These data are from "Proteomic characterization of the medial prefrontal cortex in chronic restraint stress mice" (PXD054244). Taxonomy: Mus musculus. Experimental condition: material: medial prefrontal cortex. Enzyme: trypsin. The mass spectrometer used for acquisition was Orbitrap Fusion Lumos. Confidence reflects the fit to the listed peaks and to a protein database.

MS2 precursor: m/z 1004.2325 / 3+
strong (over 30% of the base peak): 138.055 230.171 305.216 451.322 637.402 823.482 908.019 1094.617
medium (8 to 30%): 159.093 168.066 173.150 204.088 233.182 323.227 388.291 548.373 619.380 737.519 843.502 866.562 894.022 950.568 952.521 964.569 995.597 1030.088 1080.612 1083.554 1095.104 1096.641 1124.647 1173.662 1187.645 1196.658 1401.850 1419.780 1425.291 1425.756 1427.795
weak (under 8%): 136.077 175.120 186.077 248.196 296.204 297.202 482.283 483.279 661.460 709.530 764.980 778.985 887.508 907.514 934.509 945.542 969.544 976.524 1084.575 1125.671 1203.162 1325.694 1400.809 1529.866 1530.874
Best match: [+304.2071]-K[+304.2071]EEEK[+304.2071]EELMEWWK[+304.2071]
Assignment confidence: 99%
Molecular formula: C113[13C]28H220N22[15N]8O38S
Precursor error: +4.3 ppm
Intensity explained: 51%
Cleavages seen: 12 of 12
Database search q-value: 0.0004
Protein: Carboxypeptidase E (Cpe, Q00493)
Residues: 456-468
Protein's organism: Mus musculus
Annotated peaks:
* 159.093 = imm(W)
* 305.216 = whole tag
* 451.322 = y1
* 637.402 = y2
* 709.530 = a1
* 737.519 = b1
* 778.985 = b5++
* 823.482 = y3
* 843.502 = b6++
* 866.562 = b2
* 908.019 = b7++
* 934.509 = y4-H2O
* 952.521 = y4
* 964.569 = b8++
* 995.597 = b3
* 1030.088 = b9++
* 1083.554 = y5
* 1094.617 = b10++
* 1124.647 = b4
* 1187.645 = b11++
* 1196.658 = y6
* 1325.694 = y7